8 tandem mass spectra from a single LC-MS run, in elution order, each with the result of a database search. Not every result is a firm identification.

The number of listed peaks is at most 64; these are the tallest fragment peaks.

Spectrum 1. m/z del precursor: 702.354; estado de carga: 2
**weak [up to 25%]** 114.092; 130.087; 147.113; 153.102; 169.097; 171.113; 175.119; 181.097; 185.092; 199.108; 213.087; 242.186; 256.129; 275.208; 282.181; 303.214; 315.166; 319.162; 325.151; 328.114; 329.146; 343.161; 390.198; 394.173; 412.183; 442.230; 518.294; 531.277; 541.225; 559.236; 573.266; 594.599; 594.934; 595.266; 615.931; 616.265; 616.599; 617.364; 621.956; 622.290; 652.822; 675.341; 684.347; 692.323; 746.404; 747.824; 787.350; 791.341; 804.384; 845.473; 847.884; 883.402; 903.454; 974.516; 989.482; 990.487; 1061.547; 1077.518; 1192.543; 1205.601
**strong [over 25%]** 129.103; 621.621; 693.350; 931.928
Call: (ac)-VGGSSEVEVNEKK
Est. probability: 0.70
Other possibilities: other - 0.30
Neutral mass: 1402.693 Da
Matched peaks: 147.113 = y1; 275.208 = y2; 518.294 = y4; 617.364 = y5; 746.404 = y6; 845.473 = y7; 974.516 = y8; 1061.547 = y9; 531.277 = y9 2+; 1205.601 = y11; 199.108 = b2; 256.129 = b3; 343.161 = b4; 559.236 = b6; 787.350 = b8; 129.103 = y1-H2O; 130.087 = y1-NH3; 181.097 = b2-H2O; 325.151 = b4-H2O; 412.183 = b5-H2O; 541.225 = b6-H2O; 114.092 = a1; 171.113 = a2; 315.166 = a4; 693.350 = precursor-H2O 2+; 442.230 = VEVN internal

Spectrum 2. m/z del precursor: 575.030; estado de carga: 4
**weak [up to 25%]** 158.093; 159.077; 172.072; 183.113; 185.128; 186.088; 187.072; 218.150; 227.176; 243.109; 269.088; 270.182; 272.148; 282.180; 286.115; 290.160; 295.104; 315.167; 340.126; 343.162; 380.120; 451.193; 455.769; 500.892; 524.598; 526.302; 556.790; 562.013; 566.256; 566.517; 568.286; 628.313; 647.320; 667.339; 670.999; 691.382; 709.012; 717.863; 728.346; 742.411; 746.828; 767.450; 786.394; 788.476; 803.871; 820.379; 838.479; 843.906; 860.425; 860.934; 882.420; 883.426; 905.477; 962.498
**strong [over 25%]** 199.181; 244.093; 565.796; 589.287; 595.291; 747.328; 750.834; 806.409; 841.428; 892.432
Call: GNNAGVPDHTPM(ox)NHALQHLEK with an M+1 precursor
Est. probability: 0.98
Neutral mass: 2296.091 Da (M+1 peak)
Matched peaks: 526.302 = y4; 838.479 = y7; 667.339 = y11 2+; 717.863 = y12 2+; 786.394 = y13 2+; 524.598 = y13 3+; 843.906 = y14 2+; 892.432 = y15 2+; 595.291 = y15 3+; 628.313 = y16 3+; 647.320 = y17 3+; 670.999 = y18 3+; 709.012 = y19 3+; 172.072 = b2; 286.115 = b3; 883.426 = y15-H2O 2+; 269.088 = b3-NH3; 340.126 = b4-NH3; 243.109 = NAG internal; 451.193 = PDHT internal

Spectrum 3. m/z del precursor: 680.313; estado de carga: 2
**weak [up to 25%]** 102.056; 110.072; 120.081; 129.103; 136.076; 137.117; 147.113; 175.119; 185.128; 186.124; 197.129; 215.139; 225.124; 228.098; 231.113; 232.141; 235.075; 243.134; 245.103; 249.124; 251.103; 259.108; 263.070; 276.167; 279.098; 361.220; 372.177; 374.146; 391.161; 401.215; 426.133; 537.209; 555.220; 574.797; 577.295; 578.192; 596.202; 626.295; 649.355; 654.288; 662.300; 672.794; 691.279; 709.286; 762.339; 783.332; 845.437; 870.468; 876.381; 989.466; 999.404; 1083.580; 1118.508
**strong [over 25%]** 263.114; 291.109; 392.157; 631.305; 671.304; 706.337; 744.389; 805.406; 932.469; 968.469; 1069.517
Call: YDM(ox)STLPEETR with an M+2 precursor
Est. probability: 0.90
Neutral mass: 1358.611 Da (M+2 peak)
Matched peaks: 175.119 = y1; 276.167 = y2; 631.305 = y5; 744.389 = y6; 845.437 = y7; 932.469 = y8; 279.098 = b2; 426.133 = b3; 596.202 = b5-H2O; 709.286 = b6-H2O; 251.103 = a2; 102.056 = immonium E; 136.076 = immonium Y

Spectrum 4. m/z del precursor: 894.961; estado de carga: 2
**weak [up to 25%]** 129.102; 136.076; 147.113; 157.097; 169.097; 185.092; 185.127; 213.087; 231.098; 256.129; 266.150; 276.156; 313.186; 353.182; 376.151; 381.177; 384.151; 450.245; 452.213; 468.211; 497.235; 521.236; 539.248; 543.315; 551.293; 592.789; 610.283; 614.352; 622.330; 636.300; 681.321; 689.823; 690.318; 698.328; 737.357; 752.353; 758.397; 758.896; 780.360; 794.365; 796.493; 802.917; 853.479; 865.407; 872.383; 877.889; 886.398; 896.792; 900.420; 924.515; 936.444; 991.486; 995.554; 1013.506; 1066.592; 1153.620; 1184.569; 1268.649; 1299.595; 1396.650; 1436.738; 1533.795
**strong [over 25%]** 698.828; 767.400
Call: (+26)-SAAPPADSAAAPAAAPAVEK
Est. probability: 0.85
Other possibilities: other - 0.15
Neutral mass: 1787.907 Da
Matched peaks: 147.113 = y1; 276.156 = y2; 543.315 = y5; 614.352 = y6; 853.479 = y9; 924.515 = y10; 995.554 = y11; 1066.592 = y12; 1153.620 = y13; 1268.649 = y14; 1436.738 = y16; 1533.795 = y17; 767.400 = y17 2+; 802.917 = y18 2+; 185.092 = b2; 256.129 = b3; 353.182 = b4; 636.300 = b7; 794.365 = b9; 865.407 = b10; 936.444 = b11; 129.102 = y1-H2O; 758.397 = y17-H2O 2+; 157.097 = a2; 169.097 = AP internal; 266.150 = APP internal; 381.177 = PPAD internal; 468.211 = PPADS internal; 539.248 = PPADSA internal; 758.896 = y17-H2O 2+ isotope

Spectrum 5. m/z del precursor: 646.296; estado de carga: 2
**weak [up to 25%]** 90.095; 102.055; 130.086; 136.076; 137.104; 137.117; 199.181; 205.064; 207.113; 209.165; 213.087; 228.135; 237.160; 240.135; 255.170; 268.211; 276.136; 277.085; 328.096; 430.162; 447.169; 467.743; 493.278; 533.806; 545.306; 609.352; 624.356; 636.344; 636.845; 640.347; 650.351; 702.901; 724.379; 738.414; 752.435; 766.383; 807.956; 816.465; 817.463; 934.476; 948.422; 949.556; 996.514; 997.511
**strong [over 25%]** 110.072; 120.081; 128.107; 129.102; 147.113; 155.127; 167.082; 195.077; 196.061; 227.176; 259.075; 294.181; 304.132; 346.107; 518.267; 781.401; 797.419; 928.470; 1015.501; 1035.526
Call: EM(ox)SFGDC(nem)LIK(+8)
Est. probability: 0.99
Neutral mass: 1290.577 Da
Matched peaks: 155.127 = y1; 268.211 = y2; 609.352 = y4; 724.379 = y5; 781.401 = y6; 928.470 = y7; 1015.501 = y8; 277.085 = b2; 137.117 = y1-H2O; 213.087 = b2-CH4SO; 259.075 = b2-H2O; 346.107 = b3-H2O; 102.055 = a1; 120.081 = immonium F

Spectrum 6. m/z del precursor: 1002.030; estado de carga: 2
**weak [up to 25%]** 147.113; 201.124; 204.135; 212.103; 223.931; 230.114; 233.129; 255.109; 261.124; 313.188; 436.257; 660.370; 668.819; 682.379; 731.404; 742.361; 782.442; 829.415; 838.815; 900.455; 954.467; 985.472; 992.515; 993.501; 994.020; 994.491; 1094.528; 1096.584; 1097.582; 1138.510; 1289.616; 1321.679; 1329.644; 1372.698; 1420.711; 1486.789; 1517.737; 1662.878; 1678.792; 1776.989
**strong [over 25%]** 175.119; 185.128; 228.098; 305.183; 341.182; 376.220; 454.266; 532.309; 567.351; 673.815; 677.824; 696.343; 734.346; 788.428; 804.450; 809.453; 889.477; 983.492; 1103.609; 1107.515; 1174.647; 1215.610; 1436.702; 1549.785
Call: (ac)-ANIILDM(ox)ATLTGAQGVATGK
Est. probability: 0.70
Other possibilities: other - 0.30
Neutral mass: 2002.045 Da
Matched peaks: 147.113 = y1; 204.135 = y2; 305.183 = y3; 376.220 = y4; 532.309 = y6; 660.370 = y7; 731.404 = y8; 788.428 = y9; 889.477 = y10; 1103.609 = y12; 1174.647 = y13; 1321.679 = y14; 1436.702 = y15; 1549.785 = y16; 1662.878 = y17; 228.098 = b2; 341.182 = b3; 454.266 = b4; 567.351 = b5; 682.379 = b6; 829.415 = b7; 900.455 = b8; 436.257 = b4-H2O; 983.492 = b9-H2O; 313.188 = a3; 212.103 = TGA-H2O internal; 230.114 = TGA internal

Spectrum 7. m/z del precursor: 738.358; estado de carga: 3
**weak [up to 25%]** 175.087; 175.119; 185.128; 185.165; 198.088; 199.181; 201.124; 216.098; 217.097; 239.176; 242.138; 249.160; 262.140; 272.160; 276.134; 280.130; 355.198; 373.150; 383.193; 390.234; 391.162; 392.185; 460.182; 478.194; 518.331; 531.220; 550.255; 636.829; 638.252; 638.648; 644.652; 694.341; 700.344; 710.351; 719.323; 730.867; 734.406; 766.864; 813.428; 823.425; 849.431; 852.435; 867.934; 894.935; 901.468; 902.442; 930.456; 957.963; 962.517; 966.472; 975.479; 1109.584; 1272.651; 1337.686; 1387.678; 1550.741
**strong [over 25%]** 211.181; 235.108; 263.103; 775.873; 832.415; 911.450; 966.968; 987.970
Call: DFQSALYDYFIDTDKKDK with an M+1 precursor
Est. probability: 0.99
Neutral mass: 2212.052 Da (M+1 peak)
Matched peaks: 262.140 = y2; 390.234 = y3; 518.331 = y4; 734.406 = y6; 849.431 = y7; 962.517 = y8; 1109.584 = y9; 1272.651 = y10; 636.829 = y10 2+; 1387.678 = y11; 694.341 = y11 2+; 1550.741 = y12; 775.873 = y12 2+; 832.415 = y13 2+; 867.934 = y14 2+; 911.450 = y15 2+; 975.479 = y16 2+; 263.103 = b2; 391.162 = b3; 478.194 = b4; 766.864 = y12-H2O 2+; 902.442 = y15-H2O 2+; 966.472 = y16-H2O 2+; 373.150 = b3-H2O; 460.182 = b4-H2O; 531.220 = b5-H2O; 235.108 = a2; 185.128 = AL internal; 198.088 = QS-H2O internal; 216.098 = QS internal; 272.160 = SAL internal; 276.134 = FQ internal; 392.185 = LYD internal; 966.968 = y16-H2O 2+ isotope

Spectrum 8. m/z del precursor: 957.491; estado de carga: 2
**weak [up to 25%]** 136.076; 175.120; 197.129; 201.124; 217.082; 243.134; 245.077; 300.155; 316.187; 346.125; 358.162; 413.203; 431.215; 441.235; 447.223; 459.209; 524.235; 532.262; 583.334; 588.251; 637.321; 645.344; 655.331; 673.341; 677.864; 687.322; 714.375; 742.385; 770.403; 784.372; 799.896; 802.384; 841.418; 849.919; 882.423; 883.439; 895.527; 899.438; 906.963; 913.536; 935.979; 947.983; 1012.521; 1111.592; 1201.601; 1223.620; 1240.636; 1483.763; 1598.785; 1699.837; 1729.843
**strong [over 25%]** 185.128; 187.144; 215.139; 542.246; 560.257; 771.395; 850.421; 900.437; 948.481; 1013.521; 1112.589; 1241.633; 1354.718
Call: TLTDELEVIEGMK(+8)FDR(+10)
Est. probability: 0.99
Neutral mass: 1912.967 Da
Matched peaks: 185.128 = y1; 300.155 = y2; 447.223 = y3; 583.334 = y4; 714.375 = y5; 771.395 = y6; 900.437 = y7; 1013.521 = y8; 1112.589 = y9; 1241.633 = y10; 1354.718 = y11; 677.864 = y11 2+; 1483.763 = y12; 742.385 = y12 2+; 1598.785 = y13; 799.896 = y13 2+; 1699.837 = y14; 850.421 = y14 2+; 906.963 = y15 2+; 215.139 = b2; 316.187 = b3; 431.215 = b4; 560.257 = b5; 673.341 = b6; 802.384 = b7; 1729.843 = b15; 882.423 = y7-H2O; 1223.620 = y10-H2O; 841.418 = y14-H2O 2+; 197.129 = b2-H2O; 413.203 = b4-H2O; 542.246 = b5-H2O; 655.331 = b6-H2O; 784.372 = b7-H2O; 883.439 = b8-H2O; 187.144 = a2; 532.262 = a5; 645.344 = a6; 948.481 = precursor-H2O 2+; 217.082 = TD internal; 243.134 = EL internal; 245.077 = DE internal; 346.125 = TDE internal; 358.162 = DEL internal; 459.209 = LTDE internal

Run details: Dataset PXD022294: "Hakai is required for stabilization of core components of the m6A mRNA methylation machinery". Species: Drosophila melanogaster. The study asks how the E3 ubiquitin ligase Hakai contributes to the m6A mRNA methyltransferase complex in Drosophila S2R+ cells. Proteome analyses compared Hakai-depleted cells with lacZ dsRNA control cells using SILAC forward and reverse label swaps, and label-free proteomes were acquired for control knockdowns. Sample details: strain: S2R+; material: cells; silac mix: Hakai knockdown (heavy) vs lacZ control knockdown (light), forward. Proteolysis: trypsin. Acquisition: HCD on Q Exactive Plus.